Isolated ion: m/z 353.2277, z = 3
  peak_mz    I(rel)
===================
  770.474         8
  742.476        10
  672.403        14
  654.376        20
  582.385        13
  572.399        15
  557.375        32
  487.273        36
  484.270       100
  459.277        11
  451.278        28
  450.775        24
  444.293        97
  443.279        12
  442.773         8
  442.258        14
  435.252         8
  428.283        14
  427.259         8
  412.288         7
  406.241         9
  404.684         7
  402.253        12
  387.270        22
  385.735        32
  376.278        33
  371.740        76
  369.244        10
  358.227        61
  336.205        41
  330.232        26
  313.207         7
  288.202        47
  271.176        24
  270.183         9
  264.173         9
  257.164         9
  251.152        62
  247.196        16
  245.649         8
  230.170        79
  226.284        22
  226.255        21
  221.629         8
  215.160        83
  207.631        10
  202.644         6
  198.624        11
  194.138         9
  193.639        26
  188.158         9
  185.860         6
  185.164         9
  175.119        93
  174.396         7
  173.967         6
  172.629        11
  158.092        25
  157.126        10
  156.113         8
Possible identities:
1. [TMT6plex]-RDLGVIR: 0.99
Modifications: a TMT 6/10/11-plex tag on the N-terminus
Mass error: +0.6 ppm
Share of listed intensity explained: 51%
Cleavages seen: 6 of 6
Observed mass: 1056.661 Da
Residues whose order the peaks leave open: none
Explained peaks:
| m/z | ion |
|---|---|
| 484.270 | b2-NH3+ |
| 444.293 | y4+ |
| 175.119 | y1+ |
| 230.170 | intact tag |
| 251.152 | b2++ |
| 288.202 | y2+ |
| 336.205 | b4++ |
| 385.735 | b5++ |
| 557.375 | y5+ |
| 193.639 | b1++ |
| 158.092 | y1-NH3+ |
| 271.176 | y2-NH3+ |
| 387.270 | y3+ |
| 654.376 | b4-NH3+ |
| 672.403 | y6+ |
| 742.476 | a5+ |
| 270.183 | internal LGV |
| 194.138 | y3++ |
| 770.474 | b5+ |

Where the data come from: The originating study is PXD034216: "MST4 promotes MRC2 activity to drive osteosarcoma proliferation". This sample is of Homo sapiens origin. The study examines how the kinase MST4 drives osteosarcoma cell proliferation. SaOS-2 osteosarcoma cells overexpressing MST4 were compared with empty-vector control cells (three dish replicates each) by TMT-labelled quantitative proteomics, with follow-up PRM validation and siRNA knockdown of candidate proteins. Sample details: strain: SaOS-2; material: osteosarcoma cells; tmt mix: MST4 overexpression and empty vector control, three replicates each. For digestion, trypsin was used. Mass spectrometer: Orbitrap Fusion. Fragmentation method: HCD.